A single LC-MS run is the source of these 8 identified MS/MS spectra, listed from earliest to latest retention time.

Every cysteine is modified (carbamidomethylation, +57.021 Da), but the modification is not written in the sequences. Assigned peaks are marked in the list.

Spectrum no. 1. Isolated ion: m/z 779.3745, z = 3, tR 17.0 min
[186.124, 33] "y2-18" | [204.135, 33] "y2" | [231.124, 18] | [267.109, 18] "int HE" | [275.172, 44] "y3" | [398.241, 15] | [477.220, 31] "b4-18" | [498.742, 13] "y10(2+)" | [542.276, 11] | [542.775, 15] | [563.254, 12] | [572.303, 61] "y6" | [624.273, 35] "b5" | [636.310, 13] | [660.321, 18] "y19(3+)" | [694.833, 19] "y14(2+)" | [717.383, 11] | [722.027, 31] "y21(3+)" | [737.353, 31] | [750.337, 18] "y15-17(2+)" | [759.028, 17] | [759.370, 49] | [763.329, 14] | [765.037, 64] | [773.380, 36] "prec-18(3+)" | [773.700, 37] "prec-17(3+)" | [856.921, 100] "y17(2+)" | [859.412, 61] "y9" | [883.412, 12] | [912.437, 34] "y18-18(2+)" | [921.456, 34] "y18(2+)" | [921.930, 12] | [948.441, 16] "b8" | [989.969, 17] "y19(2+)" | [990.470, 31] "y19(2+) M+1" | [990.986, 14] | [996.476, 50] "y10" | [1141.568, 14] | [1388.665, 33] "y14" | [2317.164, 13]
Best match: (carb)-EGKHEPVQPSAHHSAEPAEAGK
Reliability: 0.90
Runners-up: none

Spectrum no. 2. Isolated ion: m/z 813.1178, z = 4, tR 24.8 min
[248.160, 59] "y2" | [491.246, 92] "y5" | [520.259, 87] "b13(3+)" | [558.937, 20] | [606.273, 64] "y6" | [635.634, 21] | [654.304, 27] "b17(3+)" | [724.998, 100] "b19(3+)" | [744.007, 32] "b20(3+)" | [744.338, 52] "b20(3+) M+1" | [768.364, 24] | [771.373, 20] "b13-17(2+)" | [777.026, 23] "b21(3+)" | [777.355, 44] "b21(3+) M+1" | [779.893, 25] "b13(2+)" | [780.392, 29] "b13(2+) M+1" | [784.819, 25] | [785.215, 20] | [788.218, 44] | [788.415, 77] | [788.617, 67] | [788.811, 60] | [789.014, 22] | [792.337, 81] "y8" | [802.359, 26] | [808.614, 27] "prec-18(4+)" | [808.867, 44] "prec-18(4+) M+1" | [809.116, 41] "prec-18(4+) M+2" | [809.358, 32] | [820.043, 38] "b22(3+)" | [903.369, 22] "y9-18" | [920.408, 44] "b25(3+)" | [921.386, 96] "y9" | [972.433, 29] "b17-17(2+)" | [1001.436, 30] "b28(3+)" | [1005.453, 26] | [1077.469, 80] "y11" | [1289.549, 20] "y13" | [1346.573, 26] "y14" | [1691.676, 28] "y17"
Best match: TFTRRNTMARHADNCAGPDGVEGEN(deam)GGETK
Reliability: 0.90
Runners-up: none

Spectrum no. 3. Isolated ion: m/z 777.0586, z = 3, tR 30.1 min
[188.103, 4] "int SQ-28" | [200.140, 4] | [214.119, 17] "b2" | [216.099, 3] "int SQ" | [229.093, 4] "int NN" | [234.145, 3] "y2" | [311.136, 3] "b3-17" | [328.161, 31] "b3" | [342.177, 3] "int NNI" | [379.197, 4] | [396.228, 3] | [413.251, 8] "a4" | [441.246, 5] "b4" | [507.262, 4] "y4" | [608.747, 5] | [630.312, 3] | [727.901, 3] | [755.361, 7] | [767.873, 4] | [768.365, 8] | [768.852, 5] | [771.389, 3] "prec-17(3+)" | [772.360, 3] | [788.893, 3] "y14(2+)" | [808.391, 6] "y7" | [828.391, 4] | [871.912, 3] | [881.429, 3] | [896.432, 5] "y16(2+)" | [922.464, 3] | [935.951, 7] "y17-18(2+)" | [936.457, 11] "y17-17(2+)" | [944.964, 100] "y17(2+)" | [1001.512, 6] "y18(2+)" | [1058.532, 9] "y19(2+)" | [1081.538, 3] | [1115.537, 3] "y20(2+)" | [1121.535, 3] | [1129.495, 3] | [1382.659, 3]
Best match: VNNIPSQSTRHSTVATECLSK
Reliability: 0.90
Runners-up: none

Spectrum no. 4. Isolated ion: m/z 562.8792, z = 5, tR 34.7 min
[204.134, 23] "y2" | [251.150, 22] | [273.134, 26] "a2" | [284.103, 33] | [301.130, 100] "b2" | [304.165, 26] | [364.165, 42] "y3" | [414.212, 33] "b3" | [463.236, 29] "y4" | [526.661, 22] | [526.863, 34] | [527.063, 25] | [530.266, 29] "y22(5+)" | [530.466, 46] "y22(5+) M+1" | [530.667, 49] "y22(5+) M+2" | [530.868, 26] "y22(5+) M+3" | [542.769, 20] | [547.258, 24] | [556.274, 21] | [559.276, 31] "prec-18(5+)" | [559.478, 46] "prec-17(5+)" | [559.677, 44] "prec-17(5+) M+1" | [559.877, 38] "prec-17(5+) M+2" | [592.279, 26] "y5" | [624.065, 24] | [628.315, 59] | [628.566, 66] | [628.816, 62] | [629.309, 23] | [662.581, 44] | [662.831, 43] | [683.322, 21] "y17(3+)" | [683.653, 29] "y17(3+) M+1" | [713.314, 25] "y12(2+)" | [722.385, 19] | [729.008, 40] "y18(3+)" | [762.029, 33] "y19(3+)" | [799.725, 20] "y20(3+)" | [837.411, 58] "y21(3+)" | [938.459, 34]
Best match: YHLLVHERVHTGERPYACEVCGK
Reliability: 0.90
Runners-up: none

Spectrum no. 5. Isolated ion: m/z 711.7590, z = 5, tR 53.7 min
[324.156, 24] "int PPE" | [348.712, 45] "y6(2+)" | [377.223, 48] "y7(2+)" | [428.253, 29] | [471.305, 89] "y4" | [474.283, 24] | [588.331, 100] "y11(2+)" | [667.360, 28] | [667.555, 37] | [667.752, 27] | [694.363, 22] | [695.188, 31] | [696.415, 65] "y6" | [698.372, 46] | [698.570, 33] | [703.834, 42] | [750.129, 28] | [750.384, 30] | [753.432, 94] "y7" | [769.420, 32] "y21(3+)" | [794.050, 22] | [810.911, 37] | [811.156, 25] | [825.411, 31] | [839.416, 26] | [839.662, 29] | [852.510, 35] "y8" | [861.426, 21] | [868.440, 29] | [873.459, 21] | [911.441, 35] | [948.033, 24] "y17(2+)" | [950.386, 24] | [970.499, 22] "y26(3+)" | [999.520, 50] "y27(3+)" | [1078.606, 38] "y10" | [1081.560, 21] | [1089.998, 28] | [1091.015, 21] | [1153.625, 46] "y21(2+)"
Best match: LSGGGGESDGFFHPEGQPQRLPQPPEVGPQPARK isolated at M+1
Reliability: 0.90
Runners-up: none

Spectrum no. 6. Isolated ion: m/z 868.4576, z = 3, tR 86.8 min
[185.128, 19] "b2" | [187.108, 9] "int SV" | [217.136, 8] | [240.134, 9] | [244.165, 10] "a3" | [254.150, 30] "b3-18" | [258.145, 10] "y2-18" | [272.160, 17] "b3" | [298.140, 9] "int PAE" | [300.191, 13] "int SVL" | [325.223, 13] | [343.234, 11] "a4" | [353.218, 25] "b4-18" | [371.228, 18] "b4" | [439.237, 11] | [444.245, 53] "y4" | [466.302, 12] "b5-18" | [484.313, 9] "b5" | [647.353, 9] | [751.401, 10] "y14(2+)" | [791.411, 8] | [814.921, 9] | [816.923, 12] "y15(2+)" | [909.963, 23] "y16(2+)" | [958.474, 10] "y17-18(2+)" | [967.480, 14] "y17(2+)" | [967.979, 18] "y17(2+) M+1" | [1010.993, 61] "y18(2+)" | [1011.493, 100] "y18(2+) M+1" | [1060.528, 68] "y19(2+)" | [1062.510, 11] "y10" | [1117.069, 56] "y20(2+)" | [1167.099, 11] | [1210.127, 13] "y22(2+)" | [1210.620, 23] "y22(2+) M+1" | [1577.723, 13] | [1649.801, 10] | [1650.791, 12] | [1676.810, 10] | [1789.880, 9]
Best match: LASVLVSDWMAVIRSQSSTQPAEK
Reliability: 0.90
Runners-up: none

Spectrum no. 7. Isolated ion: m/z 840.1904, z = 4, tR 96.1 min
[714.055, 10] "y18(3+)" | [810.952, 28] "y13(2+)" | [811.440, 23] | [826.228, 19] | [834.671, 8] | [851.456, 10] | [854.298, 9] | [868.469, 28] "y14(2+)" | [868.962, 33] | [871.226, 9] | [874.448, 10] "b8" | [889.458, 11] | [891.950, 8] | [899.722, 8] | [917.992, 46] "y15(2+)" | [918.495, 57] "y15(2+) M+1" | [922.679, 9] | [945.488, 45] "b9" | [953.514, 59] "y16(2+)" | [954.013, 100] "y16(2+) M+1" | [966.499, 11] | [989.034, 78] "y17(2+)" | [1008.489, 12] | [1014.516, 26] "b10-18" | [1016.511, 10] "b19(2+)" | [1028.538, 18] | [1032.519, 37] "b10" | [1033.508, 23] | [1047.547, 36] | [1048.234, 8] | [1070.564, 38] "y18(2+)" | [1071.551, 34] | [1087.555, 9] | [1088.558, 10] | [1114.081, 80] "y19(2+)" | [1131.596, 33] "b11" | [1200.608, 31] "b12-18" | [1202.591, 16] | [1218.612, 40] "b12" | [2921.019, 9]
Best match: SMDAIRSLASVSYAAVDFFRPSAQRLIEEK
Reliability: 0.90
Runners-up: none

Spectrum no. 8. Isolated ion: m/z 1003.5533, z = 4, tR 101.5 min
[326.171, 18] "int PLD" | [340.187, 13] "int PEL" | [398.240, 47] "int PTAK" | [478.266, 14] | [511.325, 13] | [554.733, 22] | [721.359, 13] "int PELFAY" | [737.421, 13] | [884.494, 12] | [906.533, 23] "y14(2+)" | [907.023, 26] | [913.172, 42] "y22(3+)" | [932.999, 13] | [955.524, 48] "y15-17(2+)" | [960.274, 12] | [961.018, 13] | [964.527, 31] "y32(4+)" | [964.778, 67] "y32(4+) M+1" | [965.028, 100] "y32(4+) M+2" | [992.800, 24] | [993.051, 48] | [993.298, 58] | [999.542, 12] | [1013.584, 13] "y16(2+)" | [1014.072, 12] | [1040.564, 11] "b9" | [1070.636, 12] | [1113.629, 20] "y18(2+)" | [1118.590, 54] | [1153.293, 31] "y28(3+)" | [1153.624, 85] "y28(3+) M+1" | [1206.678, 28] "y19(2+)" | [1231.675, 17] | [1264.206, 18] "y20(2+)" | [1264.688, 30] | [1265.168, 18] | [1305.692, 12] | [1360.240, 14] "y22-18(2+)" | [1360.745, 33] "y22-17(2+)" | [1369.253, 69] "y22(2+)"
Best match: (carb)-IPTAKPELFAYPLDWSIVDSILMERRIRPWINK
Reliability: 0.90
Runners-up: none

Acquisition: Sample species: Homo sapiens. Sample details: strain: U2OS; treatment: hydroxyurea; time: 24 h; extract: His10-SUMO-2 conjugate purification (denaturing). Proteins were cut into peptides with trypsin. Fragmentation | HCD.